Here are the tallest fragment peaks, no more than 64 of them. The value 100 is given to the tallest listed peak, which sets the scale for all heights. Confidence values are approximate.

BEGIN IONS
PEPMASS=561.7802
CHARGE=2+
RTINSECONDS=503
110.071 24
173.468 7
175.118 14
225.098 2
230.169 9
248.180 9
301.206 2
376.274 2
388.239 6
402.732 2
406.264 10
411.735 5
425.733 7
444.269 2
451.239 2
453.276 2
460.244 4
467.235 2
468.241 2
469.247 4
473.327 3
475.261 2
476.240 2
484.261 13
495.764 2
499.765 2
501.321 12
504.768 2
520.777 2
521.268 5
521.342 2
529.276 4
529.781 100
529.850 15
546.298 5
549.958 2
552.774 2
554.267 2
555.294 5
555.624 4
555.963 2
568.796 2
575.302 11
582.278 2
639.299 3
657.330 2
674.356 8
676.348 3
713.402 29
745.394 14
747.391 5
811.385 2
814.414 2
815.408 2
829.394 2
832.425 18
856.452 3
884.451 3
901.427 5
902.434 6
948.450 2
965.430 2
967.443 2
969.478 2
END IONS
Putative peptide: (tmt)-M(ox)FDTAHR - probable, 90%
PTMs: a TMT 6/10/11-plex tag on the N-terminus and oxidation on M1
Elemental formula: C45[13C]4H76N13[15N]O14S
Mass error: -2.9 ppm
Bond coverage: 3 of 6
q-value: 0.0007
Source protein: Cytochrome oxidase c assembly-domain-containing protein (CTHT_0044980, G0S990)
Organism: Chaetomium thermophilum
Neutral mass: 1121.546 Da
Fragment assignments: imm H = 110.071, y1+ = 175.118, whole tag = 230.169, y4-NH3+ = 467.235, y4+ = 484.261, prec-CH4SO++ = 529.781, prec-H2O++ = 552.774, b3-CH4SO+ = 575.302, b3+ = 639.299, b4-CH4SO+ = 676.348, b5-CH4SO+ = 747.391, b5+ = 811.385, b6+ = 948.450

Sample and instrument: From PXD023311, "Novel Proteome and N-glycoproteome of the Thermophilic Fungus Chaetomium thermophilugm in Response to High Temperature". Derived from Thermochaetoides thermophila. Recorded for this sample: strain: CGMCC 3.17990; material: mycelium; medium: CCM medium; time: 3 days growth; temperature: 30, 50 and 55 °C mixed in one TMT set; fraction: 16. Digestion of the proteins employed trypsin. Fragment spectra were generated by HCD and measured on Q Exactive Plus.